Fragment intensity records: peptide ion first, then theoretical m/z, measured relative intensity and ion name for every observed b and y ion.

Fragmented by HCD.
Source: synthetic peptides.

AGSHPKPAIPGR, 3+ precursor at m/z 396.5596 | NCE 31
129.066; 4 <b2>
165.100; 16 <y3++>
175.119; 18 <y1>
232.140; 7 <y2>
305.687; 7 <y6++>
329.193; 100 <y3>
338.182; 2 <b7++>
353.157; 15 <b4>
373.701; 6 <b8++>
430.243; 2 <b9++>
442.277; 11 <y4>
450.210; 1 <b5>
486.791; 2 <y9++>
513.314; 10 <y5>
530.307; 1 <y10++>
558.817; 8 <y11++>
578.305; 6 <b6>
610.367; 27 <y6>
675.357; 2 <b7>
738.462; 1 <y7>
746.394; 11 <b8>
835.515; 11 <y8>
859.478; 1 <b9>

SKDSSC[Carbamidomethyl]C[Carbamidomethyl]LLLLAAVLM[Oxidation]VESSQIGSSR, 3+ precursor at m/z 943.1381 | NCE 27
175.119; 22 <y1>
262.151; 19 <y2>
349.183; 24 <y3>
406.204; 89 <y4>
519.289; 39 <y5>
582.773; 9 <b10++>
639.315; 17 <b11++>
647.347; 22 <y6>
674.834; 35 <b12++>
710.352; 57 <b13++>
734.379; 39 <y7>
759.886; 22 <b14++>
816.428; 20 <b15++>
821.411; 70 <y8>
889.946; 11 <b16++>
938.371; 9 <b8>
950.454; 100 <y9>
1004.002; 11 <b18++>
1049.522; 78 <y10>
1051.455; 24 <b9>
1164.539; 33 <b10>
1196.558; 72 <y11>
1205.611; 11 <y22++>
1277.623; 41 <b11>
1309.642; 46 <y12>
1348.660; 13 <b12>
1408.710; 17 <y13>
1419.697; 22 <b13>
1479.747; 15 <y14>
1518.766; 20 <b14>
1631.849; 9 <b15>

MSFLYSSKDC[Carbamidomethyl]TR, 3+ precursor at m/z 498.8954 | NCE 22
219.080; 15 <b2>
366.148; 4 <b3>
383.679; 1 <y6++>
427.195; 6 <y7++>
436.197; 2 <y3>
479.232; 1 <b4>
508.727; 27 <y8++>
551.224; 2 <y4>
565.269; 22 <y9++>
638.803; 65 <y10++>
682.319; 100 <y11++>
853.383; 2 <y7>
1016.447; 1 <y8>

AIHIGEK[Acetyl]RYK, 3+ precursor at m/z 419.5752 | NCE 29
147.113; 7 <y1>
185.128; 7 <b2>
310.176; 4 <y2>
318.695; 23 <y4++>
322.187; 20 <b3>
383.216; 3 <y5++>
396.224; 4 <b7++>
411.727; 45 <y6++>
435.271; 3 <b4>
466.277; 5 <y3>
468.269; 61 <y7++>
474.275; 3 <b8++>
536.799; 100 <y8++>
593.341; 7 <y9++>
636.383; 12 <y4>
765.425; 4 <y5>
822.447; 76 <y6>
935.531; 23 <y7>

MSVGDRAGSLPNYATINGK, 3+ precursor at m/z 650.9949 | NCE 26
204.134; 4 <y2>
219.080; 12 <b2>
318.177; 6 <y3>
375.170; 4 <b4>
431.261; 5 <y4>
487.740; 5 <b10++>
489.256; 100 <y9++>
532.309; 17 <y5>
536.266; 4 <b11++>
545.798; 1 <y10++>
593.288; 7 <b12++>
603.346; 26 <y6>
674.819; 7 <b13++>
731.394; 1 <y14++>
766.409; 18 <y7>
788.908; 2 <y15++>
817.418; 33 <y16++>
861.388; 18 <b9>
866.952; 41 <y17++>
880.452; 16 <y8>
902.936; 1 <b18++>
910.469; 45 <y18++>
974.472; 78 <b10>
977.505; 41 <y9>
1185.568; 6 <b12>

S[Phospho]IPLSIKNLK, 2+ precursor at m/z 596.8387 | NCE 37
147.113; 11 <y1>
260.197; 4 <y2>
281.090; 2 <b2>
351.729; 3 <y6++>
374.240; 17 <y3>
408.271; 9 <y7++>
456.797; 100 <y8++>
502.335; 21 <y4>
615.419; 13 <y5>
702.451; 91 <y6>
815.535; 42 <y7>
912.588; 54 <y8>

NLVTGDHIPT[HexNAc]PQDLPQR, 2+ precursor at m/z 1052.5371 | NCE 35
175.119; 11 <y1>
228.134; 38 <b2>
327.203; 27 <b3>
400.230; 29 <y3>
428.250; 7 <b4>
513.314; 100 <y4>
600.299; 9 <b6>
628.341; 5 <y5>
737.358; 91 <b7>
756.400; 1 <y6>
850.442; 45 <b8>
853.453; 34 <y7>
1157.580; 3 <y8>
1254.632; 69 <y9>
1367.717; 6 <y10>
1504.775; 2 <y11>
1777.871; 1 <y14>

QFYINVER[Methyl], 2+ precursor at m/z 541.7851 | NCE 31
189.135; 20 <y1>
276.134; 11 <b2>
318.177; 12 <y2>
322.690; 2 <y5++>
417.246; 17 <y3>
439.198; 7 <b3>
531.289; 100 <y4>
644.373; 61 <y5>
807.436; 97 <y6>
954.504; 12 <y7>

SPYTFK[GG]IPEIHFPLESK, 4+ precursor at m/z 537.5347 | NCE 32
147.113; 7 <y1>
185.092; 11 <b2>
234.145; 24 <y2>
287.166; 4 <y5++>
348.155; 6 <b3>
360.700; 3 <y6++>
363.187; 4 <y3>
399.549; 9 <y10+++>
419.708; 4 <b6++>
429.229; 6 <y7++>
476.271; 2 <y4>
485.771; 8 <y8++>
550.293; 4 <y9++>
573.324; 35 <y5>
596.271; 5 <b5>
598.819; 100 <y10++>
655.361; 10 <y11++>
687.367; 2 <y16+++>
714.370; 2 <b11++>
720.393; 23 <y6>
776.430; 2 <y12++>
838.409; 16 <b6>
857.452; 20 <y7>
970.536; 8 <y8>
1099.578; 4 <y9>
1196.631; 6 <y10>

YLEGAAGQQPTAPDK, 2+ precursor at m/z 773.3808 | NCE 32
147.113; 9 <y1>
262.140; 9 <y2>
277.155; 48 <b2>
359.193; 82 <y3>
406.197; 9 <b3>
430.230; 21 <y4>
463.219; 4 <b4>
531.277; 6 <y5>
534.256; 7 <b5>
542.275; 1 <y11++>
605.293; 4 <b6>
628.330; 100 <y6>
635.307; 1 <y13++>
662.314; 2 <b7>
756.389; 11 <y7>
790.373; 3 <b8>
884.447; 7 <y8>
918.432; 5 <b9>
941.469; 57 <y9>
1012.506; 55 <y10>
1083.543; 14 <y11>
1140.564; 51 <y12>
1187.569; 1 <b12>
1269.607; 43 <y13>
1382.691; 1 <y14>

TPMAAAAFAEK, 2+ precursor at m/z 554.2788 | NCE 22
199.108; 29 <b2>
401.185; 14 <b4>
455.229; 29 <y9++>
503.755; 100 <y10++>
636.335; 29 <y6>
707.372; 43 <y7>
778.409; 43 <y8>
909.450; 43 <y9>

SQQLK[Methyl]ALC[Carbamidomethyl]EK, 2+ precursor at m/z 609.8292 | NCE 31
147.113; 77 <y1>
216.098; 100 <b2>
276.155; 60 <y2>
344.156; 72 <b3>
436.186; 48 <y3>
457.241; 34 <b4>
502.284; 46 <y8++>
549.270; 12 <y4>
566.313; 21 <y9++>
620.307; 39 <y5>
670.388; 48 <b6>
762.418; 90 <y6>
783.472; 93 <b7>
875.502; 75 <y7>
943.503; 51 <b8>
1003.560; 82 <y8>
1072.546; 74 <b9>